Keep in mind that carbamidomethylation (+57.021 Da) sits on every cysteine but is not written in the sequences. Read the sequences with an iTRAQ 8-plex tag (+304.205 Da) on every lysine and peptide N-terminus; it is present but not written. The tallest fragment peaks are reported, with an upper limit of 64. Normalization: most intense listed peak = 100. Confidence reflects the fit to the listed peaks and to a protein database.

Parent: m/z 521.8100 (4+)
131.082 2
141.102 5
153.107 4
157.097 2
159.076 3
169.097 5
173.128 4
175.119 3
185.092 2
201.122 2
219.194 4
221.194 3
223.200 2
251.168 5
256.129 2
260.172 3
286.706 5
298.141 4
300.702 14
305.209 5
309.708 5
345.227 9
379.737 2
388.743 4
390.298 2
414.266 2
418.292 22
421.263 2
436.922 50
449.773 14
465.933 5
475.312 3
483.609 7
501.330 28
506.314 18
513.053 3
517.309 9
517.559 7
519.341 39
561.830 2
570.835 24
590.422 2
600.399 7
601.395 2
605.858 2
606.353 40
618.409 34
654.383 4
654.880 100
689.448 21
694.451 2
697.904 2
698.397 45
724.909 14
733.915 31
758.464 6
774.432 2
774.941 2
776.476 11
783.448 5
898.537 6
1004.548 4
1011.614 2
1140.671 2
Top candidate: LTVASPAELGFSKR
Confidence: 99%
Other possibilities: none found
PTMs: only the fixed ones
Formula: C80[13C]14H158N24[15N]2O26
Monoisotopic mass: 2083.2251 Da
Precursor error: -6.8 ppm
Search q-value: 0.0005
Source protein: Large ribosomal subunit protein eL22 (PTTT1_LOCUS20354, A0A8J9S5Z7)
Residues: 59-72
Taxon: Phaeodactylum tricornutum
Peak annotations: y1 +R 175.119; y3 +SK 694.451; y4^2 +F 421.263; y5 +G 898.537; y5^2 449.773; y6 +L 1011.614; y6^2 506.314; y7 +E 1140.671; y7^2 570.835; y8^2 +A 606.353; y9^2 +P 654.880; y9^3 436.922; y10^2 +S 698.397; y10^3 465.933; y11^2 +A 733.915; y12^2 +V 783.448; b1 +L 418.292; b2 +T 519.341; b3 +V 618.409; b4 +A 689.448; b5 +S 776.476; y7-18^2 561.830; y11-18^2 724.909; y12-17^2 774.941; b2-18 501.330; b3-18 600.399; b5-18 758.464; a1 390.298; a3 590.422; prec-18^4 517.309; prec-17^4 517.559; internal AS-28 131.082; internal PA-28 141.102; internal SP-28 157.097; internal AS 159.076; internal PA 169.097; internal TV-28 173.128; internal SP 185.092; internal TV 201.122; internal ASP 256.129; internal PAE 298.141; whole tag 305.209

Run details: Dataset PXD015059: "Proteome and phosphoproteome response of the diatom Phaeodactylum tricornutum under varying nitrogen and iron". The material is from Phaeodactylum tricornutum. Sample conditions: material: cells. Protease used: trypsin. The spectra were recorded on LTQ Orbitrap Velos.